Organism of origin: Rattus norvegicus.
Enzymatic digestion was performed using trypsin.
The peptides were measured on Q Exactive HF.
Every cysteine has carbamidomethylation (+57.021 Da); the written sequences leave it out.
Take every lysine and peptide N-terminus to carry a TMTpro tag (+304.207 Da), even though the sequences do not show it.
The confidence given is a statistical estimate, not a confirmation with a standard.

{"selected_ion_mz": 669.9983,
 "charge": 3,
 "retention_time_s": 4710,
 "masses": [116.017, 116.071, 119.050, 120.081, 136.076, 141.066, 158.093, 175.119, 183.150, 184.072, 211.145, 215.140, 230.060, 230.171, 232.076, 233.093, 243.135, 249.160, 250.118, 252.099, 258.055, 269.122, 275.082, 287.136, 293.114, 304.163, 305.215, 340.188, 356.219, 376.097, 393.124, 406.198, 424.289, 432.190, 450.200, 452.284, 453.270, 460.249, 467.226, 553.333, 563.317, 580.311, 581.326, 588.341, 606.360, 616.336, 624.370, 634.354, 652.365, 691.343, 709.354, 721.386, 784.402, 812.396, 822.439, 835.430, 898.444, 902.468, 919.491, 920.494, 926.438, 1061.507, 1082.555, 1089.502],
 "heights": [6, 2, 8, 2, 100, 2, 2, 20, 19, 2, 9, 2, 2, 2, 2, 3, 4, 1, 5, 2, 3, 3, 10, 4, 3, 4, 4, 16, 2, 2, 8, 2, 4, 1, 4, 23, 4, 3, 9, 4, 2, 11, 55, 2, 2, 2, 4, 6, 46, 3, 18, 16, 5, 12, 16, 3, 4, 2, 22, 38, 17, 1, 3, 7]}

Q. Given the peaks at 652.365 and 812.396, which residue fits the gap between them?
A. Gap 160.031: cysteine (C) with carbamidomethylation, residue mass 160.031.

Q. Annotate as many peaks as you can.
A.
175.119	y1+ +R
304.163	y2+ +E
467.226	y3+ +Y
580.311	y4+ +L
709.354	y5+ +E
822.439	y6+ +L
919.491	y7+ +P
460.249	y7++
1082.555	y8+ +Y
452.284	b1+ +F
581.326	b2+ +E
652.365	b3+ +A
812.396	b4+ +C
926.438	b5+ +N
1089.502	b6+ +Y
158.093	y1-NH3+
287.136	y2-NH3+
450.200	y3-NH3+
691.343	y5-H2O+
902.468	y7-NH3+
563.317	b2-H2O+
634.354	b3-H2O+
424.289	a1+
553.333	a2+
624.370	a3+
784.402	a4+
898.444	a5+
1061.507	a6+
183.150	int. PL-CO
211.145	int. PL
215.140	int. LE-CO
232.076	int. AC
243.135	int. LE
275.082	int. CN
293.114	int. YE
340.188	int. PLE
356.219	int. LEL
406.198	int. ELY
453.270	int. PLEL
616.336	int. PLELY
120.081	immonium F
136.076	immonium Y
305.215	whole tag

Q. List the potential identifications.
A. FEACNYPLELYER
Conf.: 0.99